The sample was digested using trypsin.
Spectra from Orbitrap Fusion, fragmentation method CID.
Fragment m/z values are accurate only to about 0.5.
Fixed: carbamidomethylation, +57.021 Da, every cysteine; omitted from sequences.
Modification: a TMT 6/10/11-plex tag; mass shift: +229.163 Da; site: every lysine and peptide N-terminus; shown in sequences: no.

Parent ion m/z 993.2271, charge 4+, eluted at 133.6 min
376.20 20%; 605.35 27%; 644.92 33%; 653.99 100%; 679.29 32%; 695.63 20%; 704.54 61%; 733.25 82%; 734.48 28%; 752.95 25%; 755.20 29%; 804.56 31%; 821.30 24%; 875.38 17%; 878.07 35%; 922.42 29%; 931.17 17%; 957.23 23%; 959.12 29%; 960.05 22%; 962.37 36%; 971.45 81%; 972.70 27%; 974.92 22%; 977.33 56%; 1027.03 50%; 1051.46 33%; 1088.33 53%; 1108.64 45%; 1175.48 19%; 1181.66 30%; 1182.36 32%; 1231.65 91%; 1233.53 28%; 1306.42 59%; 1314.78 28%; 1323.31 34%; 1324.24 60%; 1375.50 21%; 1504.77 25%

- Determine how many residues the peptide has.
  The peptide is 30 residues long.

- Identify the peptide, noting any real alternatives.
  M[+15.9949]QDLPEESSLEYQQEYFVTTPGTETSETQK (near certain)

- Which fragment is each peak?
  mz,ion
376.20,y1
821.30,y5
922.42,y6
1051.46,y7
1306.42,y10
653.99,y10 2+
804.56,y13 2+
878.07,y14 2+
1233.53,y19 2+
733.25,b4
1175.48,b8
1375.50,b10
1504.77,b11
752.95,b11 2+
1027.03,b15 2+
1108.64,b16 2+
1182.36,b17 2+
1231.65,b18 2+
605.35,y3 or y9 2+
1088.33,b7 or y17 2+

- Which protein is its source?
  Ankyrin-2 (ANK2, Q01484), residues 3757 to 3786.

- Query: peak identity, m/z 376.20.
  m/z 376.20 = y1; the last residue (K), charge 1+.

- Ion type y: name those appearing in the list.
  y1, y5, y6, y7, y10, y13, y14 and y19.